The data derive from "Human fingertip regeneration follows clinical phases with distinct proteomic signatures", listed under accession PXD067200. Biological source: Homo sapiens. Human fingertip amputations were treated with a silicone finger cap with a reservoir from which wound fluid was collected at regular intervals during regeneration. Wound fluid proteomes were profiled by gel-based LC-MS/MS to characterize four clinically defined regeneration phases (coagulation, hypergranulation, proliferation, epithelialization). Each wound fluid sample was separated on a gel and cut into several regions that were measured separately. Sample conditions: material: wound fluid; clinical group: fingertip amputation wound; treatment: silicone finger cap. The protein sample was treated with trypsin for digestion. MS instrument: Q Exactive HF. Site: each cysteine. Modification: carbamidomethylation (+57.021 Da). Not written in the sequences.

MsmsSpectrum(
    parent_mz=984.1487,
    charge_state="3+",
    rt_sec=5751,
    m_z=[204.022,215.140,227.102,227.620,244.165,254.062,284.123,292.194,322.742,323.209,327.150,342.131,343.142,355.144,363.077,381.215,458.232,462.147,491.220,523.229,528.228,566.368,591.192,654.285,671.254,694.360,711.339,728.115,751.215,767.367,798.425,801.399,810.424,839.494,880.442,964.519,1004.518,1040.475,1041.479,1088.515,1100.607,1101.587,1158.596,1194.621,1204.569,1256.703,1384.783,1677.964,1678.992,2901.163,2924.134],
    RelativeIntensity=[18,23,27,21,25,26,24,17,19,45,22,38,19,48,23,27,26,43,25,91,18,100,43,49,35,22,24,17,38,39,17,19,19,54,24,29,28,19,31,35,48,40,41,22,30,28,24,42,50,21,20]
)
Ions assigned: 244.17 -> y2, 566.37 -> y5, 1384.78 -> y13, 1677.96 -> y16, 839.49 -> y16++, 1100.61 -> y21++, 363.08 -> b2, 462.15 -> b3, 591.19 -> b4, 751.22 -> b5, 323.21 -> internal-PPK, 355.14 -> internal-CPP
Peptide: (ac)-CCVECPPCPAPPVAGPSVFLFPPKPK (prob. 0.40); something else (prob. 0.60)
Neutral mass: 2949.424 Da